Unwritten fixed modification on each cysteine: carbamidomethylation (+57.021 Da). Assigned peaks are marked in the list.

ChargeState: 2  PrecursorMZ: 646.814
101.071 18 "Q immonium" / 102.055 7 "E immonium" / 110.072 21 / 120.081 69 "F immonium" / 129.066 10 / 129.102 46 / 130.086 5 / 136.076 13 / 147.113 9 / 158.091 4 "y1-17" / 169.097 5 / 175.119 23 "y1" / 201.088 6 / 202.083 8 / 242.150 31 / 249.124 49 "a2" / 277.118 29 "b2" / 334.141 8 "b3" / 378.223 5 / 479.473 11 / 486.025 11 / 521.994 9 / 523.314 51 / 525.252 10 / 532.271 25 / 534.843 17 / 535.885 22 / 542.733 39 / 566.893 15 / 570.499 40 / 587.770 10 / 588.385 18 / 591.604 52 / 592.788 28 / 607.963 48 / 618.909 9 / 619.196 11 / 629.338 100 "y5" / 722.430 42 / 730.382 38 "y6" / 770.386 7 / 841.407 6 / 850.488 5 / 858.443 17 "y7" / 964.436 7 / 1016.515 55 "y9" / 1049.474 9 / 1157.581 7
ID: FEGTQTPQQTR
ID confidence: secure
Monoisotopic mass: 1291.6157 Da
Bonds covered: 6 of 10
Source protein: Ubiquitin-like protein, putative (Tb11.02.1600, Q386A3)
Precursor neutral mass: 1291.613 Da
Order taken from the database: F1-E2, P7-T10

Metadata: Taxon: Trypanosoma brucei. Sample details: material: cells; time: bloodstream form. The protease here was trypsin. Note that the instrument was Q Exactive. Fragment m/z values are singly charged equivalents where a charge could be assigned, and as recorded otherwise.